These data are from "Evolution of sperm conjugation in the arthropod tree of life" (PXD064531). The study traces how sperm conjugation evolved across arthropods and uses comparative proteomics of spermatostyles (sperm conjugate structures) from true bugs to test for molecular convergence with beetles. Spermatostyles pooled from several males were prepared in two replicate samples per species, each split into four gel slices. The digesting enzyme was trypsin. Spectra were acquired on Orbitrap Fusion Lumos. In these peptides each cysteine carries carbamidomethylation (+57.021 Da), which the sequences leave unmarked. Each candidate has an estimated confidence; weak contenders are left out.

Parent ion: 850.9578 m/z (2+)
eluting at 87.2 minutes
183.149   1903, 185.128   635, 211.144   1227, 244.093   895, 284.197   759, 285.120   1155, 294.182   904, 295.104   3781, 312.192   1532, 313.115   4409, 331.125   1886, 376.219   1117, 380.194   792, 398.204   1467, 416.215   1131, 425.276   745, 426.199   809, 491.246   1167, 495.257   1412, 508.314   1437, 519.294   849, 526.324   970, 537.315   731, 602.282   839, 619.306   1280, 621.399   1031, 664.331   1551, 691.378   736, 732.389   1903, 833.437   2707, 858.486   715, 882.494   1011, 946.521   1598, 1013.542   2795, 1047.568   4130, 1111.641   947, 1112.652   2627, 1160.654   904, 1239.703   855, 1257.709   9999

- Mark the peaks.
  y_4 376.219, y_5 +D 491.246, y_6 +Q 619.306, y_7 +L 732.389, y_8 +T 833.437, y_9 +L 946.521, y_10 +T 1047.568, y_11 +I 1160.654, y_12 +P 1257.709, b_3 +EGG 244.093, b_4 +S 331.125, y_6-NH3 602.282, y_12-H2O 1239.703, b_4-H2O 313.115, b_5-H2O 426.199, internal IP-CO 183.149, internal IP 211.144, internal PIT-H2O 294.182, internal PIT 312.192, internal IPIT 425.276, internal PITLT 526.324

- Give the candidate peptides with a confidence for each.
  EGGSIPITLTLQDATGK [secure, 99%]

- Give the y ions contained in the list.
  y4, y5, y6, y7, y8, y9, y10, y11 and y12.